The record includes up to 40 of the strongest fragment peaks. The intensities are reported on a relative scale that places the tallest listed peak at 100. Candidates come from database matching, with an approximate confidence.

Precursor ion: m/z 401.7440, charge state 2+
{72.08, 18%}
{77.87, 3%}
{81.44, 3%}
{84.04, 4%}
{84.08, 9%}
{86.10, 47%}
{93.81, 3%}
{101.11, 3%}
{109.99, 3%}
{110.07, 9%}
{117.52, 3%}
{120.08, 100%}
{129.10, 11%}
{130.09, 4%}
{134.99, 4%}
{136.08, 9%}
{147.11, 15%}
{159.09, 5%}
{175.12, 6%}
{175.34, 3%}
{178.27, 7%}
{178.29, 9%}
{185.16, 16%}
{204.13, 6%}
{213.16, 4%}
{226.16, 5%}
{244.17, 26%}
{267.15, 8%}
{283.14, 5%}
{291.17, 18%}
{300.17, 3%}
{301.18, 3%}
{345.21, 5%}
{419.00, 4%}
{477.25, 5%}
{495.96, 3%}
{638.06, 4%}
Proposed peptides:
#1 LVLWSGK, probability 98%
Modified residues: none
Chemical formula: C39H63N9O9
Calculated mass: 801.4749 Da
Mass error: -1.8 ppm
Matched intensity: 41%
Source protein: Agrin (AGRN, O00468)
Residues: 1928-1934
Residues the ladder does not order: L1-V2
Peak identities: 147.11 y1, 204.13 y2, 291.17 y3, 477.25 y4, 213.16 b2, 129.10 y1-H2O, 130.09 y1-NH3, 185.16 a2, 72.08 immonium V, 84.08 immonium K-NH3, 86.10 immonium L/I, 101.11 immonium K, 159.09 immonium W

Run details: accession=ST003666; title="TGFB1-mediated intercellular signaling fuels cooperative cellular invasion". Sample from Homo sapiens. Sample conditions: material: conditioned medium; strain: follower subpopulation. For digestion, trypsin was used. Acquisition details: instrument Thermo Orbitrap Fusion Lumos Tribrid, fragmentation HCD.